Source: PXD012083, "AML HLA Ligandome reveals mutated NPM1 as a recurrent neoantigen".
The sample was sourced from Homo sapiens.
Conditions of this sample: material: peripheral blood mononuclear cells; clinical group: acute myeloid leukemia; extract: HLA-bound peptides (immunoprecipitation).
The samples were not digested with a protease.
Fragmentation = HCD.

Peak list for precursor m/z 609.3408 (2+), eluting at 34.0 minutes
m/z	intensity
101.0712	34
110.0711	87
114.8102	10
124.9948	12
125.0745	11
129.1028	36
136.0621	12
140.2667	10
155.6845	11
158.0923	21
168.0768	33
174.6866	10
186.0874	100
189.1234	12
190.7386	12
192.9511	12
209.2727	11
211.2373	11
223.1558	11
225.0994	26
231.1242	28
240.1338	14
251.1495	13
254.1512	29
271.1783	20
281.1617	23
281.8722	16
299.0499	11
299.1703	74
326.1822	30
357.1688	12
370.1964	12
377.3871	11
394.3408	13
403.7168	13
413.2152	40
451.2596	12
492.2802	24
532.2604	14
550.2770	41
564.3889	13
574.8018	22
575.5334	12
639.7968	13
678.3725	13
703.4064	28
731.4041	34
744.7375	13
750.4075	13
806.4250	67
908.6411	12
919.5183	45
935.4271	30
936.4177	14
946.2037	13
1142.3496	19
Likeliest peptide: QGIIGAKHSHLG, almost certain
Molecular formula: C53H88N18O15
Monoisotopic mass: 1216.6677 Da
Share of listed intensity explained: 59%
Bond coverage: 8 of 11
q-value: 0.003
Source protein: Stomatin (STOM, P27105)
Protein positions: 277-288
Organism: Homo sapiens
Peak labels: a1 101.07, imm(H) 110.07, a2 158.09, b2-H2O 168.08, b2 186.09, y2 189.12, internal-HL-CO 223.16, internal-HS 225.10, internal-HL 251.15, a3 271.18, b3-H2O 281.16, b3 299.17, y3 326.18, y8²⁺ 403.72, y4 413.22, b5-H2O 451.26, y5-H2O 532.26, y5 550.28, y6 678.37, y7-H2O 731.40, y8 806.43, y9 919.52